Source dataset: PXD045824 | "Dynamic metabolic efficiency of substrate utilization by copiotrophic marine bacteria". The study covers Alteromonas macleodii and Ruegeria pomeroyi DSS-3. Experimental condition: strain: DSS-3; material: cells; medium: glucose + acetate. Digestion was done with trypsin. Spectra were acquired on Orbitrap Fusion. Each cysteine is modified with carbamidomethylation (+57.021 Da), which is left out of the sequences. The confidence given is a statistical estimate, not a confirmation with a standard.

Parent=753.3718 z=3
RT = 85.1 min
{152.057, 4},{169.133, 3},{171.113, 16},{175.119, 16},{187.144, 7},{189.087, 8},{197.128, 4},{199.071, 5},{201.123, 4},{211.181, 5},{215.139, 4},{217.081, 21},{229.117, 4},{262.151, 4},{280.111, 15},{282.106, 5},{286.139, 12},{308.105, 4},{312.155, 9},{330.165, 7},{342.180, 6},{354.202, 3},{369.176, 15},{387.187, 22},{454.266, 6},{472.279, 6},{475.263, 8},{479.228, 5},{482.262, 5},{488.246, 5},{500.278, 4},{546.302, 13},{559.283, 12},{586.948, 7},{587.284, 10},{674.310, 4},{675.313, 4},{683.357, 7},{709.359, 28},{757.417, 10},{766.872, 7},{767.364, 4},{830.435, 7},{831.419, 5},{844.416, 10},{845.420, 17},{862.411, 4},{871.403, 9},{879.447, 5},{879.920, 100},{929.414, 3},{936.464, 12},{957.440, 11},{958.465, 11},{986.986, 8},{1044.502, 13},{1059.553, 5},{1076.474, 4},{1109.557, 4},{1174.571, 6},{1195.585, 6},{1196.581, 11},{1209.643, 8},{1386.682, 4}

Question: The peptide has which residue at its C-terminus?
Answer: Arginine (R).

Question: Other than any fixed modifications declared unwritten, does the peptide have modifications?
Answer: None to report.

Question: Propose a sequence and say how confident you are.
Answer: {"GLDTLPEDSRNMVFHAGTAAR": "99%"}

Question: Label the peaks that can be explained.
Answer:
b2 171.113
y1 175.119
internal TL-CO 187.144
internal DT-CO 189.087
internal TL-H2O 197.128
internal DT-H2O 199.071
internal LD-CO 201.123
internal TL 215.139
internal DT 217.081
internal LD 229.117
b3 286.139
internal LDT-H2O 312.155
internal LDT 330.165
y7++ 342.180
b4-H2O 369.176
b4 387.187
y5 475.263
b5-H2O 482.262
y6 546.302
y7 683.357
y13++ 709.359
y14++ 766.872
y16-NH3++ 871.403
y16++ 879.920
y17++ 936.464
y18++ 986.986
y19++ 1044.502
y11 1174.571

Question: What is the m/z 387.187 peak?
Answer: Ion: b4. m/z: 387.187. Corresponds to the first 4 residues (GLDT), charge 1+.